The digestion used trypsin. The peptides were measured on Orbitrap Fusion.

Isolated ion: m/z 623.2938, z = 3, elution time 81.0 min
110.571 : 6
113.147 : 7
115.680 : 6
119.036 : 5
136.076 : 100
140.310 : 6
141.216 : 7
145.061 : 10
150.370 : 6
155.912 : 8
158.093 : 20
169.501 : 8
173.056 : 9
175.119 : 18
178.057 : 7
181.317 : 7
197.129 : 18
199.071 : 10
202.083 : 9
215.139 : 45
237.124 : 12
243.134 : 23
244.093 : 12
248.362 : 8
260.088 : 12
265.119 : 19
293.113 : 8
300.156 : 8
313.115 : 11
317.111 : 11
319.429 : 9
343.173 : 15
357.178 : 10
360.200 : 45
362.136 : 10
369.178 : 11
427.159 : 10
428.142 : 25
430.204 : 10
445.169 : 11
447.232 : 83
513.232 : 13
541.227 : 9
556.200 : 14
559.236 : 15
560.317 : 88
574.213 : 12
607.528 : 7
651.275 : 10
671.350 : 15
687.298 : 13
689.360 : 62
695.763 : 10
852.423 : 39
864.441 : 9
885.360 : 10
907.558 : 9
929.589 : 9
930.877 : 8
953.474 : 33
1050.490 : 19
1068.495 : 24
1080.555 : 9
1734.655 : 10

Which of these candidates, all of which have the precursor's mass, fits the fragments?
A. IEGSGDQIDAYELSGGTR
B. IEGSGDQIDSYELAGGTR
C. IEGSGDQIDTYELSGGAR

Option C. Ion matches (b and y): 7 for A, 7 for B and 12 for C.

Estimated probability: 99%
Explained peaks: 175.119: y1, 360.200: y4, 447.232: y5, 560.317: y6, 689.360: y7, 852.423: y8, 953.474: y9, 1068.495: y10, 243.134: b2, 300.156: b3, 559.236: b6, 687.298: b7, 158.093: y1-NH3, 343.173: y4-NH3, 430.204: y5-NH3, 671.350: y7-H2O, 1050.490: y10-H2O, 369.178: b4-H2O, 541.227: b6-H2O, 215.139: a2, 145.061: internal GS, 173.056: internal GD, 202.083: internal GSG, 237.124: internal TY-CO, 244.093: internal DQ, 260.088: internal SGD, 265.119: internal TY, 293.113: internal YE, 317.111: internal GSGD, 357.178: internal DQI, 136.076: immonium Y